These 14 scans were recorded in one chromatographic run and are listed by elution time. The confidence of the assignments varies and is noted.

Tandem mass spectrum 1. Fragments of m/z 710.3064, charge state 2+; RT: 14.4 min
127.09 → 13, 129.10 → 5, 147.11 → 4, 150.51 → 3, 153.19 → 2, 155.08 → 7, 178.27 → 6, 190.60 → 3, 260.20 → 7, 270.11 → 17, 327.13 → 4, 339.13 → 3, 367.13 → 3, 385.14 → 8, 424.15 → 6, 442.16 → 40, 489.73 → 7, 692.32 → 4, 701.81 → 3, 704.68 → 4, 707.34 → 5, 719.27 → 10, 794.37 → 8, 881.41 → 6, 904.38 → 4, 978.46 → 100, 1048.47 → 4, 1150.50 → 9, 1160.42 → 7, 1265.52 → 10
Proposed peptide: none found

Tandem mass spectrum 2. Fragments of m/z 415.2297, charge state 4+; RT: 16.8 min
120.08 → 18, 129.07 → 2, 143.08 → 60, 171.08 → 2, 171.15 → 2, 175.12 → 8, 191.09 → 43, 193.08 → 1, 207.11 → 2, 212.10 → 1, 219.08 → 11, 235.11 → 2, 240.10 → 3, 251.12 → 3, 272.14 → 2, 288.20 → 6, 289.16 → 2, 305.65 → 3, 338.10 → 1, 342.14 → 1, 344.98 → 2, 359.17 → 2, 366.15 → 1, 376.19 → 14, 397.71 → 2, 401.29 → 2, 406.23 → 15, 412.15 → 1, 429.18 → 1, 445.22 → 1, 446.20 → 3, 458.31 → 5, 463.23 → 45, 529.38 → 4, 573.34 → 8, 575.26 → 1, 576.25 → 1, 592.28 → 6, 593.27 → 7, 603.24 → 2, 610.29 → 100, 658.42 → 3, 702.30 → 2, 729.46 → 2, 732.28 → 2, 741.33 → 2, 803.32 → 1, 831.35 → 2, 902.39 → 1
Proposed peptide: ELAEAQ[Deamidated]REAELLRK picked at isotope +1, 50%
Peak identities: 529.38 (y_4), 658.42 (y_5), 729.46 (y_6)

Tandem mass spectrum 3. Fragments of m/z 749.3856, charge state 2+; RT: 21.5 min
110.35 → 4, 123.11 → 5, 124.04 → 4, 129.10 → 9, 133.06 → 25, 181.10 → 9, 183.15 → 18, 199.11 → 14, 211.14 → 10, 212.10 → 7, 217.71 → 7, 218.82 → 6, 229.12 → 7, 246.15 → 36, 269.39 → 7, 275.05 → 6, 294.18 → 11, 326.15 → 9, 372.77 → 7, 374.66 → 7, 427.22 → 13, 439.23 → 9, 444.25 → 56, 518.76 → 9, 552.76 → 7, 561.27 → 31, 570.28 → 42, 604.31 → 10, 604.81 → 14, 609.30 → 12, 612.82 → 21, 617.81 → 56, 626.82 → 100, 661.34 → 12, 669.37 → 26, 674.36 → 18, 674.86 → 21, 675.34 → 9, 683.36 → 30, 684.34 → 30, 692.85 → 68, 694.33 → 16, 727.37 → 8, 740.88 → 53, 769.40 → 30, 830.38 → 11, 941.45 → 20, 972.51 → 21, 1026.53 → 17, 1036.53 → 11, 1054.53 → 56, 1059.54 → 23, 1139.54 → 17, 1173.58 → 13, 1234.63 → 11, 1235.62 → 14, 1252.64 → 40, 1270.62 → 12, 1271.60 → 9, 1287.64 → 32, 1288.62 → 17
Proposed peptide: LPNNSSRPSTPTIN, 99%
Monoisotopic mass: 1496.7583 Da
Protein's organism: Homo sapiens
Peak identities: 133.06 (y_1), 181.10 (internal TP-18), 183.15 (a_2), 199.11 (internal TP), 211.14 (b_2), 212.10 (internal PN), 229.12 (y_2-17), 246.15 (y_2), 326.15 (internal PNN), 427.22 (y_4-17), 439.23 (b_4), 444.25 (y_4), 518.76 (b_10-18(2+)), 617.81 (b_12-18(2+)), 626.82 (b_12(2+)), 674.36 (b_13-18(2+)), 674.86 (b_13-17(2+)), 683.36 (b_13(2+)), 684.34 (y_13-17(2+)), 692.85 (y_13(2+)), 740.88 (prec-17(2+)), 769.40 (b_7), 972.51 (y_9), 1026.53 (a_10), 1036.53 (b_10-18), 1054.53 (b_10), 1059.54 (y_10), 1173.58 (y_11), 1234.63 (b_12-18), 1235.62 (b_12-17), 1252.64 (b_12), 1270.62 (y_12-17), 1287.64 (y_12)

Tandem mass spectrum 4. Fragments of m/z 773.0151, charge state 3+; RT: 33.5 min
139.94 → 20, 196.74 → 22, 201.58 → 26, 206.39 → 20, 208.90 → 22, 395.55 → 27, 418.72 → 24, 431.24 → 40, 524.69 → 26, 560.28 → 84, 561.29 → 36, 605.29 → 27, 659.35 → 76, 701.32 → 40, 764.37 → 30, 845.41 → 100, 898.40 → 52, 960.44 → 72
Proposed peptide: TKASM[Oxidation]SEFLESEDGEVEQQR picked at isotope +1, 90%
Monoisotopic mass: 2315.0223 Da
Protein's organism: Homo sapiens
Peak identities: 431.24 (y_3), 560.28 (y_4), 659.35 (y_5), 701.32 (y_12-17(2+)), 845.41 (y_7), 898.40 (b_8), 960.44 (y_8)

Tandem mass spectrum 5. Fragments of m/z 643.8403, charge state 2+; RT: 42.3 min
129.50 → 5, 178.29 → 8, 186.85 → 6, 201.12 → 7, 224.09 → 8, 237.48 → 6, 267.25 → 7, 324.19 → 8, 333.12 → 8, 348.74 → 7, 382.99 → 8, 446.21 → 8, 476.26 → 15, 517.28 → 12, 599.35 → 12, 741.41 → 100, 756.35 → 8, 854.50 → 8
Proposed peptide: VGQM[Oxidation]LPPAPGFR picked at isotope +1, 80%
Peak identities: 333.12 (internal GQM[Oxidation]), 446.21 (internal GQM[Oxidation]L), 476.26 (y_4), 741.41 (y_7), 854.50 (y_8)

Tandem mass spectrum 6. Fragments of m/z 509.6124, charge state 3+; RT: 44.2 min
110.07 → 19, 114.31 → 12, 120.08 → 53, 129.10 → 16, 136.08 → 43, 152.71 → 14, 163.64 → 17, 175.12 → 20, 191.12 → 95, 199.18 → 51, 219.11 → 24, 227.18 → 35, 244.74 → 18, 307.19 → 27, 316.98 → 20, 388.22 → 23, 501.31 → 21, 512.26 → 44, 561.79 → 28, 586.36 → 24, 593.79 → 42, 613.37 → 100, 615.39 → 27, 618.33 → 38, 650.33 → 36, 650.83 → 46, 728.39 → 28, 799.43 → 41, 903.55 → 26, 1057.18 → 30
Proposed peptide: ILLYTM[Oxidation]NPNKFR picked at isotope +1, 90%
Monoisotopic mass: 1524.8123 Da
Protein's organism: Homo sapiens
Peak identities: 120.08 (F immonium), 136.08 (Y immonium), 175.12 (y_1), 199.18 (a_2), 227.18 (b_2), 388.22 (y_6(2+)), 512.26 (y_8(2+)), 561.79 (y_9-64(2+)), 586.36 (b_5-18), 593.79 (y_9(2+)), 618.33 (y_10-64(2+)), 650.33 (y_10(2+)), 650.83 (y_10(2+) iso1)

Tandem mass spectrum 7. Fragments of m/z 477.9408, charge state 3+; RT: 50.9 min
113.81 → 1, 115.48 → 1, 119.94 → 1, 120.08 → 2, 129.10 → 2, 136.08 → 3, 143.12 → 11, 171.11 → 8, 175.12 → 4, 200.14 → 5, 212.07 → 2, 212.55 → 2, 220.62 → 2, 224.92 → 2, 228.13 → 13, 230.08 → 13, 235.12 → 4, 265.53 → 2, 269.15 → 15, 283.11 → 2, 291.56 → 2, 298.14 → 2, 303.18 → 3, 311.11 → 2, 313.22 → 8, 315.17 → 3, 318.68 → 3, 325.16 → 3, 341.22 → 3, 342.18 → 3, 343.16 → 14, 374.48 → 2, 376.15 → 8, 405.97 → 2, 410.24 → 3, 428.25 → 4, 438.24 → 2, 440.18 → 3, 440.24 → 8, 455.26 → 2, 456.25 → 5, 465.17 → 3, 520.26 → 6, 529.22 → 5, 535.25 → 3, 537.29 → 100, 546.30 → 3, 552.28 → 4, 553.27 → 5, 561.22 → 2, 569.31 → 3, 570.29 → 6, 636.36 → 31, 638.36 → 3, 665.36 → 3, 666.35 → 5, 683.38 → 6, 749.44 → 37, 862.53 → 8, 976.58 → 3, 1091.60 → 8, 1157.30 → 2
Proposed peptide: LGGIN[Deamidated]NILVPHQR, 85%; else LGGINN[Deamidated]ILVPHQR, 10%
Monoisotopic mass: 1430.7994 Da
Peak identities (first sequence): 143.12 (a_2), 171.11 (b_2), 175.12 (y_1), 200.14 (a_3), 220.62 (y_3(2+)), 228.13 (b_3), 230.08 (internal N[Deamidated]N), 235.12 (internal PH), 269.15 (y_4(2+)), 303.18 (y_2), 313.22 (a_4), 318.68 (y_5(2+)), 341.22 (b_4), 343.16 (internal IN[Deamidated]N), 428.25 (a_5), 438.24 (b_5-18), 440.24 (y_3), 456.25 (b_5), 520.26 (y_4-17), 537.29 (y_4), 546.30 (y_9(2+)), 552.28 (b_6-18), 570.29 (b_6), 636.36 (y_5), 665.36 (b_7-18), 666.35 (b_7-17), 683.38 (b_7), 749.44 (y_6), 862.53 (y_7), 976.58 (y_8), 1091.60 (y_9)

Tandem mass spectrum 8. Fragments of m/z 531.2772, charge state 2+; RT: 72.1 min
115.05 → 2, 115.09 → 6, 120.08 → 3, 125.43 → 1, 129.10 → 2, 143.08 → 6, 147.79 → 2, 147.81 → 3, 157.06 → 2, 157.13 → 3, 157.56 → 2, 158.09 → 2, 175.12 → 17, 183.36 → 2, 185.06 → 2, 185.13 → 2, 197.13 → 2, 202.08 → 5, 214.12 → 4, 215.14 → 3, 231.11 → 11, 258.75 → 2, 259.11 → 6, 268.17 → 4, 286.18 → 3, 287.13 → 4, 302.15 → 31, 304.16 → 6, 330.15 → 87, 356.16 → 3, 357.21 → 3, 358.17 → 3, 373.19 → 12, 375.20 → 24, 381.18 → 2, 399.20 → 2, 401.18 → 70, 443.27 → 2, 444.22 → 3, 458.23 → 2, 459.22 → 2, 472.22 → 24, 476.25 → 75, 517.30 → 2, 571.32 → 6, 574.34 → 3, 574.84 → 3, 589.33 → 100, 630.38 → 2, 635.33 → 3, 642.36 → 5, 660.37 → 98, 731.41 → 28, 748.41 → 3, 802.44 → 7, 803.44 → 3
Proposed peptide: no peptide assigned

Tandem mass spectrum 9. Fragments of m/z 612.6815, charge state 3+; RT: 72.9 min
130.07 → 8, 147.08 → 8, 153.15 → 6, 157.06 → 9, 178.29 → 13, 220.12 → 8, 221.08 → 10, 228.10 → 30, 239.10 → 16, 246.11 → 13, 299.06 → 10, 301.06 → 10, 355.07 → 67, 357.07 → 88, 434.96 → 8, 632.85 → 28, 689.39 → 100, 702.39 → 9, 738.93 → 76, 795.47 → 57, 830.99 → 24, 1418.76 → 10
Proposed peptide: SSALVIQSYIRGWKAR picked at isotope +1, 90%
Monoisotopic mass: 1834.0214 Da
Protein's organism: Homo sapiens
Peak identities: 147.08 (a_2), 157.06 (b_2-18), 228.10 (b_3-18), 246.11 (b_3), 632.85 (y_10(2+)), 689.39 (y_11(2+)), 738.93 (y_12(2+)), 795.47 (y_13(2+)), 830.99 (y_14(2+))

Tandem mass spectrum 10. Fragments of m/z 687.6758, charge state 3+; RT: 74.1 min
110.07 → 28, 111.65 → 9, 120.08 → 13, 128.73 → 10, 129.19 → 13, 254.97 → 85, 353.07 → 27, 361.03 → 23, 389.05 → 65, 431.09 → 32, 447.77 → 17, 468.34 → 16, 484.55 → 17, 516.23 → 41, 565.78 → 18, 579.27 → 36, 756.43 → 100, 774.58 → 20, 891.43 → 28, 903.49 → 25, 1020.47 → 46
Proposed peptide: DVIREYDEHFPEIIER picked at isotope +1, 90%
Monoisotopic mass: 2059.0011 Da
Protein's organism: Homo sapiens
Peak identities: 110.07 (H immonium), 120.08 (F immonium), 579.27 (b_9(2+)), 756.43 (y_6), 891.43 (b_7), 903.49 (y_7), 1020.47 (b_8)

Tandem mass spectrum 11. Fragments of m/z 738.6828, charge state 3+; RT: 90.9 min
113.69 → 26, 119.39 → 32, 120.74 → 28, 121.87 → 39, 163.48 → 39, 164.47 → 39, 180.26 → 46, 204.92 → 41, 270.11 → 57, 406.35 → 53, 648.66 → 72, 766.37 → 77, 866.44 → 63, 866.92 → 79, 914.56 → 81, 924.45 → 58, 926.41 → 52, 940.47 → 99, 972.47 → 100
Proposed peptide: GPDPDSLSSQFM[Oxidation]AYIEQRR picked at isotope +1, 60%
Peak identities: 270.11 (b_3), 766.37 (y_12(2+)), 866.44 (y_14(2+)), 940.47 (y_16-64(2+)), 972.47 (y_16(2+))

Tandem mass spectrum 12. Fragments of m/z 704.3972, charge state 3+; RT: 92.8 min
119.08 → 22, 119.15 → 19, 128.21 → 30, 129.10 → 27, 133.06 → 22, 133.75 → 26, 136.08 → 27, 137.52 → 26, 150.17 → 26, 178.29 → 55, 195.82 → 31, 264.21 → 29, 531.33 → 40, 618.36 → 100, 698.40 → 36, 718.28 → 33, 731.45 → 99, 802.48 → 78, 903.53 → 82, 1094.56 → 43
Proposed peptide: YSSSIKVESLLTAISEVRK picked at isotope +1, 90%
Monoisotopic mass: 2109.1681 Da
Protein's organism: Homo sapiens
Peak identities: 129.10 (y_1-18), 136.08 (Y immonium), 531.33 (y_4), 618.36 (y_5), 731.45 (y_6), 802.48 (y_7), 903.53 (y_8)

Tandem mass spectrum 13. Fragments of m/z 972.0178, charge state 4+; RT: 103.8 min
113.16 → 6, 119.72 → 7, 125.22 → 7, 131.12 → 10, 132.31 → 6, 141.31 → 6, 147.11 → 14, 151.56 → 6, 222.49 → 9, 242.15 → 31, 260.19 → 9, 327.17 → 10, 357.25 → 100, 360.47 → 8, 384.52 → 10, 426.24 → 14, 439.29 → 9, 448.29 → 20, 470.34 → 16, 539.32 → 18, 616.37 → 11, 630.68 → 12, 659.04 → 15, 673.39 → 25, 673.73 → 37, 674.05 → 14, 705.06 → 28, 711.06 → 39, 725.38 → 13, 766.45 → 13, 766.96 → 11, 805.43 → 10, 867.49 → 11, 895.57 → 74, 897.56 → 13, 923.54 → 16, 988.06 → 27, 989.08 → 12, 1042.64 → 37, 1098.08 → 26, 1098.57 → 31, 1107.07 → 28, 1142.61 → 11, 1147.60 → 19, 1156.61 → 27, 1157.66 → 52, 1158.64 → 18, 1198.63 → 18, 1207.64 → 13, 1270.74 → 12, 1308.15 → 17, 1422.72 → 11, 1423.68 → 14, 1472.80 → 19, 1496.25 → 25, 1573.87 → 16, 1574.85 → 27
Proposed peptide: IQPVHILTSVSSLRGTREC[Trioxidation]SVTSDLDFPTQVIPLK, 40%
Peak identities: 147.11 (y_1), 242.15 (b_2), 260.19 (y_2), 327.17 (internal PTQ), 357.25 (y_3), 426.24 (internal PTQV), 439.29 (y_8-18(2+)), 448.29 (y_8(2+)), 470.34 (y_4), 539.32 (internal PTQVI), 659.04 (b_18(3+)), 766.45 (b_14(2+)), 895.57 (y_8), 923.54 (b_17(2+)), 988.06 (b_18(2+)), 1042.64 (y_9), 1098.08 (b_20-18(2+)), 1098.57 (b_20-17(2+)), 1107.07 (b_20(2+)), 1147.60 (b_21-18(2+)), 1156.61 (b_21(2+)), 1157.66 (y_10), 1158.64 (b_11-17), 1198.63 (b_22-17(2+)), 1270.74 (y_11), 1308.15 (b_24(2+)), 1472.80 (y_13), 1573.87 (y_14)

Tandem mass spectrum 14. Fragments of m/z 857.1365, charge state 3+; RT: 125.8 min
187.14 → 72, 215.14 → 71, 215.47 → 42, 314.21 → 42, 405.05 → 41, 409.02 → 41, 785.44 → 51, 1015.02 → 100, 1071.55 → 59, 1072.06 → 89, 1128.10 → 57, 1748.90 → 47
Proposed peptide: TLVIIEKTYSLLLDVEDYERR picked at isotope +1, 60%
Peak identities: 187.14 (a_2), 215.14 (b_2), 314.21 (b_3), 1015.02 (y_16(2+)), 1071.55 (y_17(2+)), 1072.06 (y_17(2+) iso1), 1128.10 (y_18(2+))

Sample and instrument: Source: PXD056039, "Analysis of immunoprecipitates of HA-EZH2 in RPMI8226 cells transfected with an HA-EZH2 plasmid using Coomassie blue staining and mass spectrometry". Sampled organism(s): Homo sapiens. Anti-HA immunoprecipitation from HA-EZH2-transfected RPMI8226 cells; SDS-PAGE, Coomassie-stained bands excised, reduced/alkylated, trypsin digested; nano-LC-MS/MS on LTQ Orbitrap with 1100 HPLC. Recorded for this sample: strain: RPMI8226; material: myeloma cell line immunoprecipitate; genotype: transfected with HA-EZH2 plasmid; treatment: anti-HA immunoprecipitation (bait HA-EZH2); extract: anti-HA immunoprecipitate, SDS-PAGE gel band, trypsin digest. The sample was digested using trypsin. The measurements used LTQ Orbitrap as the mass spectrometer and HCD for fragmentation.